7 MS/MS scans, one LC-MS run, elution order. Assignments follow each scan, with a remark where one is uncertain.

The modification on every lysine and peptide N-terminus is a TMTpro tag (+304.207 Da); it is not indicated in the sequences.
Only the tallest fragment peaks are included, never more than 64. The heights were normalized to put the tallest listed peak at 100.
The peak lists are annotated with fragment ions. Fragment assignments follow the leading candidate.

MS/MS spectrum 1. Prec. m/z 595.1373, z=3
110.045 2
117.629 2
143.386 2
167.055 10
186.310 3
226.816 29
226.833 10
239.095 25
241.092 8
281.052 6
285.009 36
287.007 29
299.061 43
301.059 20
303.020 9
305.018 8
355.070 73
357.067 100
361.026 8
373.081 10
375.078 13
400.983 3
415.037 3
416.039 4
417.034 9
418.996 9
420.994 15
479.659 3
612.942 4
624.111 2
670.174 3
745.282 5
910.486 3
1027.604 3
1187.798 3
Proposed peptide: unassigned
Observed mass: 1782.390 Da

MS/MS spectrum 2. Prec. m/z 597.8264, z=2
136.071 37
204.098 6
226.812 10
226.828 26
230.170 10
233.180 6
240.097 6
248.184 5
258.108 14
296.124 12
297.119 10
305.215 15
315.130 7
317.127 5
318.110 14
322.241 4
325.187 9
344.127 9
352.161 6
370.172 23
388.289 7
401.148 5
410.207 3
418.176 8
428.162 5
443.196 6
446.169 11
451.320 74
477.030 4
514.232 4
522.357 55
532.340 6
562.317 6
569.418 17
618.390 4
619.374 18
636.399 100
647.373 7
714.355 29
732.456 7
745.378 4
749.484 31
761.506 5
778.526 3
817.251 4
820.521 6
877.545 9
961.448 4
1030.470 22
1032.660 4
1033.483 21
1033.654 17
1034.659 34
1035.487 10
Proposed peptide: no reliable match
Observed mass: 1193.638 Da

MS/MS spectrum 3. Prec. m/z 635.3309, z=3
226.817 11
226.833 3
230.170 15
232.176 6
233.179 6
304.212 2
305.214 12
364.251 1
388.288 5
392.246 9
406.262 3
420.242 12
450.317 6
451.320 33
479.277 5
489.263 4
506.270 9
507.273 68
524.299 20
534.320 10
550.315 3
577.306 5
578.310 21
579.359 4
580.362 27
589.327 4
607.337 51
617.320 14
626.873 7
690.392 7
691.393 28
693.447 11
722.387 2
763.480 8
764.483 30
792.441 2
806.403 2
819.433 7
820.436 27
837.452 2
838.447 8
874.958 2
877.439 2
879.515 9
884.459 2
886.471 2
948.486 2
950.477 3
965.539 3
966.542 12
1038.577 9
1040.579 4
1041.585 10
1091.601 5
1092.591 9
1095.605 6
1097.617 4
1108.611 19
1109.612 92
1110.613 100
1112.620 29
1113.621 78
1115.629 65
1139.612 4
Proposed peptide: unidentified
Observed mass: 1902.971 Da

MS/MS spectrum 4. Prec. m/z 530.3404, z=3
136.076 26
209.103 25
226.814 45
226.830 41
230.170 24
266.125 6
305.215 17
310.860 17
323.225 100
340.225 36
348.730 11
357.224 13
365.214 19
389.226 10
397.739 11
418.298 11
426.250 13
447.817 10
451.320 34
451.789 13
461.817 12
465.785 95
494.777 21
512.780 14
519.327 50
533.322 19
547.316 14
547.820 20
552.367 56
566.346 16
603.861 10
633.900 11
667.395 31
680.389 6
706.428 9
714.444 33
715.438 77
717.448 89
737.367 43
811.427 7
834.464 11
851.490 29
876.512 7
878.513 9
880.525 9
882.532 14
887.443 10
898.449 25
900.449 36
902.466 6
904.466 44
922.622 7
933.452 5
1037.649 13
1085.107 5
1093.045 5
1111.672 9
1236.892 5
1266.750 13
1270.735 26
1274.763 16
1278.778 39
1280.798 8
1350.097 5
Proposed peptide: no reliable match
Observed mass: 1587.999 Da

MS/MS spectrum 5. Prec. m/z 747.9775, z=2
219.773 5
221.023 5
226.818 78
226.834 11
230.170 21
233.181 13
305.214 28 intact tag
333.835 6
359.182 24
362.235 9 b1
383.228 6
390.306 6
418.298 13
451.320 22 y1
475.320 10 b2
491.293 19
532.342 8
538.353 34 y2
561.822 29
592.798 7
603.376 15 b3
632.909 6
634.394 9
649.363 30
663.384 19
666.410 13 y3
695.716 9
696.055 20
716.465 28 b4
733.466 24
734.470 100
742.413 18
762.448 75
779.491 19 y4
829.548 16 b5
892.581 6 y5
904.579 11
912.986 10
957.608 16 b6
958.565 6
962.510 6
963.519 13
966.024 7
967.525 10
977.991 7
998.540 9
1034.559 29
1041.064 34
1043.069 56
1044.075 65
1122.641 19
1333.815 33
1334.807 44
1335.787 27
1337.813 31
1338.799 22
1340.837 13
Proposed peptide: GLQLLQSK
Match probability: 0.95
Mass error: -1.5 ppm
Bond coverage: 7 of 7
Species: Bdellovibrio bacteriovorus
Observed mass: 1493.940 Da
Probably co-isolated: WTGIPVSK (2+), giving 649.363 b3 | 734.470 y4 | 762.448 b4 | 904.579 y6 | 958.565 b6

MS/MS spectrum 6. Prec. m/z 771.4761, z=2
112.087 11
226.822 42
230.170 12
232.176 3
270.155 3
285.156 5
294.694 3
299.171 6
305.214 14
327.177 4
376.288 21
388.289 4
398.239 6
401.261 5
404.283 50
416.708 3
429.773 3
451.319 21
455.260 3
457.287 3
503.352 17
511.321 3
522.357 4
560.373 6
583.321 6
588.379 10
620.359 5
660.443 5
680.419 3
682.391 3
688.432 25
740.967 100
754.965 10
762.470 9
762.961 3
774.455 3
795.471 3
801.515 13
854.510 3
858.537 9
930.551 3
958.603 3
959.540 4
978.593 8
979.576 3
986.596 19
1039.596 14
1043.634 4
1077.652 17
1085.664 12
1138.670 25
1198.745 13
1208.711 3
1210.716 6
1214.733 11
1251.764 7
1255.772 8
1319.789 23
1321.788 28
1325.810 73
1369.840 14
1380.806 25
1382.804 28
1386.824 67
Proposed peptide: not identified
Observed mass: 1540.938 Da

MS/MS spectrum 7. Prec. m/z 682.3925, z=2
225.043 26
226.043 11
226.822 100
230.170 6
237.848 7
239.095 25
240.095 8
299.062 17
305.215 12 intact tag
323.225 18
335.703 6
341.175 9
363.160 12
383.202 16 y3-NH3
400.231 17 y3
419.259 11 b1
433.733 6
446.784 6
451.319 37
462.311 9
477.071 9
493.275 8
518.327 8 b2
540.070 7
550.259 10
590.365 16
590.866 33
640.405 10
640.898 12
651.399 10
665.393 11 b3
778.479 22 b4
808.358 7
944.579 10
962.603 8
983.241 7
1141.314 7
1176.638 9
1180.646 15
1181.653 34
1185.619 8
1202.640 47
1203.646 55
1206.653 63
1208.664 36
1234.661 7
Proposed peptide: NVFLWPQR
Match probability: 0.70
Observed mass: 1362.770 Da

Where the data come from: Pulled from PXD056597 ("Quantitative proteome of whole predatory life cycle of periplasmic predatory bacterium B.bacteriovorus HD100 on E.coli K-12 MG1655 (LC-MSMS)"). Origin (species): Bdellovibrio bacteriovorus HD100. The protease here was trypsin. The mass spectrometer was Orbitrap Fusion Lumos.